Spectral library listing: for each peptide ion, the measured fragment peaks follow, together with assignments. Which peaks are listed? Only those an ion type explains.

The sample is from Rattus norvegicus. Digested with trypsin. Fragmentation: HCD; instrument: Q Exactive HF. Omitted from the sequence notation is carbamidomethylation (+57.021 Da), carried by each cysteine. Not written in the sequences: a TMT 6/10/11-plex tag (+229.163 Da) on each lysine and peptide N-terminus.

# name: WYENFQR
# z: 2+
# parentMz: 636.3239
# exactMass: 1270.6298
| Product m/z | I(rel) | label |
| ----- | ----- | ----- |
| 101.071 | 88 | imm Q |
| 112.087 | 92 | imm R-NH3 |
| 120.081 | 217 | imm F |
| 136.076 | 147 | imm Y |
| 158.093 | 88 | y1-NH3 |
| 175.119 | 683 | y1 |
| 230.171 | 1000 | whole tag |
| 286.152 | 101 | y2-NH3 |
| 388.255 | 69 | a1 |
| 416.249 | 150 | b1 |
| 564.290 | 58 | y4 |
| 579.315 | 76 | b2 |
| 708.356 | 145 | b3 |
| 822.401 | 173 | b4 |
| 856.397 | 96 | y6 |
| 941.478 | 94 | a5 |
| 969.462 | 76 | b5 |
P(correct): 99%

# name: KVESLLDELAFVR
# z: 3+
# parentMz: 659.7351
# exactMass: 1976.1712
| Product m/z | I(rel) | label |
| ----- | ----- | ----- |
| 102.056 | 211 | imm E |
| 120.081 | 1000 | imm F |
| 175.119 | 672 | y1 |
| 230.171 | 912 | whole tag |
| 404.231 | 145 | y3-NH3 |
| 408.274 | 395 | b3++ |
| 451.793 | 330 | b4++ |
| 492.296 | 169 | y4 |
| 508.333 | 454 | b5++ |
| 564.876 | 306 | b6++ |
| 573.312 | 194 | y10-NH3++ |
| 605.378 | 415 | y5 |
| 622.389 | 603 | b7++ |
| 653.725 | 243 | precursor-H2O+++ |
| 686.912 | 707 | b8++ |
| 734.421 | 492 | y6 |
| 743.453 | 416 | b9++ |
| 769.968 | 170 | b10-H2O++ |
| 778.969 | 568 | b10++ |
| 849.446 | 443 | y7 |
| 962.523 | 344 | y8 |
| 1162.643 | 224 | y10 |
P(correct): 99%

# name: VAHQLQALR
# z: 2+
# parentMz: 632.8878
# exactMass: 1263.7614
| Product m/z | I(rel) | label |
| ----- | ----- | ----- |
| 101.072 | 69 | imm Q |
| 110.072 | 1000 | imm H |
| 158.092 | 51 | y1-NH3 |
| 175.119 | 317 | y1 |
| 230.171 | 344 | whole tag |
| 271.176 | 36 | y2-NH3 |
| 301.243 | 144 | a1 |
| 329.240 | 198 | b1 |
| 333.201 | 98 | b4++ |
| 389.743 | 70 | b5++ |
| 400.276 | 128 | b2 |
| 453.772 | 155 | b6++ |
| 489.293 | 90 | b7++ |
| 509.339 | 35 | a3 |
| 537.338 | 87 | b3 |
| 600.380 | 46 | y5 |
| 624.372 | 74 | precursor-NH3++ |
| 665.393 | 69 | b4 |
| 728.440 | 72 | y6 |
| 778.485 | 59 | b5 |
| 865.500 | 145 | y7 |
| 906.534 | 46 | b6 |
| 936.537 | 214 | y8 |
| 977.572 | 46 | b7 |
| 1090.649 | 59 | b8 |
P(correct): 99%

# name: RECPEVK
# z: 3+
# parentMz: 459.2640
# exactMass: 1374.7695
| Product m/z | I(rel) | label |
| ----- | ----- | ----- |
| 112.087 | 162 | imm R-NH3 |
| 133.044 | 193 | imm C(cam) |
| 230.171 | 841 | whole tag |
| 258.161 | 167 | b2++ |
| 338.179 | 226 | b3++ |
| 342.219 | 143 | y4-H2O++ |
| 351.223 | 172 | y4++ |
| 376.276 | 1000 | y1 |
| 451.223 | 464 | b5++ |
| 475.345 | 816 | y2 |
| 498.291 | 217 | b2-NH3 |
| 586.378 | 150 | y3-H2O |
| 604.393 | 226 | y3 |
| 658.320 | 568 | b3-NH3 |
| 701.443 | 387 | y4 |
| 884.417 | 130 | b5-NH3 |
| 901.441 | 119 | b5 |
P(correct): 99%

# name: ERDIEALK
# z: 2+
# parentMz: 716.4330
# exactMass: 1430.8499
| Product m/z | I(rel) | label |
| ----- | ----- | ----- |
| 230.171 | 805 | whole tag |
| 376.277 | 417 | y1 |
| 489.362 | 71 | y2 |
| 515.316 | 123 | b2 |
| 537.334 | 160 | y7++ |
| 560.399 | 178 | y3 |
| 630.343 | 176 | b3 |
| 707.435 | 253 | precursor-H2O++ |
| 707.922 | 1000 | precursor-NH3++ |
| 802.527 | 176 | y5 |
| 872.471 | 163 | b5 |
| 917.559 | 99 | y6 |
P(correct): 98%

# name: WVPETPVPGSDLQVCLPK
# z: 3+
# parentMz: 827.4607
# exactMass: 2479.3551
| Product m/z | I(rel) | label |
| ----- | ----- | ----- |
| 230.170 | 115 | whole tag |
| 357.139 | 92 | internal PGSD |
| 376.276 | 193 | y1 |
| 416.251 | 37 | b1 |
| 470.223 | 40 | internal PGSDL |
| 473.329 | 1000 | y2 |
| 515.320 | 152 | b2 |
| 586.414 | 60 | y3 |
| 598.283 | 108 | internal PGSDLQ |
| 721.901 | 41 | y11++ |
| 741.412 | 37 | b4 |
| 746.447 | 161 | y4 |
| 842.457 | 74 | b5 |
| 845.507 | 81 | y5 |
| 1010.587 | 38 | a7 |
| 1038.584 | 264 | b7 |
P(correct): 99%